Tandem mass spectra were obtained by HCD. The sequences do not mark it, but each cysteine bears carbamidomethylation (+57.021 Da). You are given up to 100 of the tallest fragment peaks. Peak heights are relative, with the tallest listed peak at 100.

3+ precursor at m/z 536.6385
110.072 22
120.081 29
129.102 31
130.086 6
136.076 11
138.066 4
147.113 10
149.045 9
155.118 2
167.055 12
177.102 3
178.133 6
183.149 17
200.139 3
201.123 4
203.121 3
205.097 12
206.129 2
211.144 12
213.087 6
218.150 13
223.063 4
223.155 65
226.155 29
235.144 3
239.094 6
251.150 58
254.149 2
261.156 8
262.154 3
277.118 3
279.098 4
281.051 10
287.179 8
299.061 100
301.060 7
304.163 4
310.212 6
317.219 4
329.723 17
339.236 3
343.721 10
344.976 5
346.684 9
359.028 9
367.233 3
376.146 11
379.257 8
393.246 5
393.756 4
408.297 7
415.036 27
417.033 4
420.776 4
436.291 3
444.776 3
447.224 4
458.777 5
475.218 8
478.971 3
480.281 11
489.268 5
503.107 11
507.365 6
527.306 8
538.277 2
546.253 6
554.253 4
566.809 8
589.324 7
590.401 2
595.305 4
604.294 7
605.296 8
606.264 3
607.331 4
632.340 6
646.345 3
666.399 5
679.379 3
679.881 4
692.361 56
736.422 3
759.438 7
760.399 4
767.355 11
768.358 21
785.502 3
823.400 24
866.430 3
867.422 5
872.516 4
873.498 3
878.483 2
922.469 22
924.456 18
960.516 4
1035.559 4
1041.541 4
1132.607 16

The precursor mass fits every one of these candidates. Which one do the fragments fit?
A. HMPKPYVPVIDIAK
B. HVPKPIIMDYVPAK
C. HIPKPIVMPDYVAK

C; HIPKPIVMPDYVAK. A count of matched b and y ions gives 2 for A, 7 for B and 19 for C.

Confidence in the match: 0.99
Matched peaks: imm H = 110.072, y1-18 = 129.102, y1-17 = 130.086, imm Y = 136.076, y1 = 147.113, y2-18 = 200.139, y2-17 = 201.123, y2 = 218.150, a2 = 223.155, b2 = 251.150, b5^2 = 287.179, internal-PIV = 310.212, y3 = 317.219, internal-IPK = 339.236, b6^2 = 343.721, y6^2 = 346.684, internal-IPKP = 436.291, b8^2 = 458.777, internal-PDYV = 475.218, y4 = 480.281, internal-PDYVA = 546.253, y10^2 = 566.809, y5 = 595.305, b11^2 = 646.345, internal-PKPIVM = 666.399, y12^2 = 679.379, y12^2+i = 679.881, y6 = 692.361, b7 = 785.502, y7 = 823.400, y8 = 922.469, y9 = 1035.559, y10 = 1132.607